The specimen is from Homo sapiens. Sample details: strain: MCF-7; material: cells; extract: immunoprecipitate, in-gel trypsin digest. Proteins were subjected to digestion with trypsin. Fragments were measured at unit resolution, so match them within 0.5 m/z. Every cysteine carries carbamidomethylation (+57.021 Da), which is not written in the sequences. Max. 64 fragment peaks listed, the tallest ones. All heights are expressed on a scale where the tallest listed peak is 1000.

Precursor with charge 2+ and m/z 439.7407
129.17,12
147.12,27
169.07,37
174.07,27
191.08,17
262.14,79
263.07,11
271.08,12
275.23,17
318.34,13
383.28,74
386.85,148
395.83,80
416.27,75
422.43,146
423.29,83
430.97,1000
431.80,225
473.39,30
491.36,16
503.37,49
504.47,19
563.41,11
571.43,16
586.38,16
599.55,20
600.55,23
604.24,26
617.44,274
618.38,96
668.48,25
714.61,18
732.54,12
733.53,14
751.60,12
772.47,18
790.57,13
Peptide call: AW[+3.9949]NDIKK 90%
Modifications: oxidation to kynurenine on W2
Monoisotopic mass: 877.4658 Da
Intensity explained: 57%
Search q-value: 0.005
Precursor neutral mass: 877.467 Da
Fragment ions:
y(1) 147.12
y(2) 275.23
y(4) 503.37
y(5) 617.44
b(2) 262.14
b(5) 604.24
precursor-H2O(2+) 430.97
y(4) iso1 504.47
y(5) iso1 618.38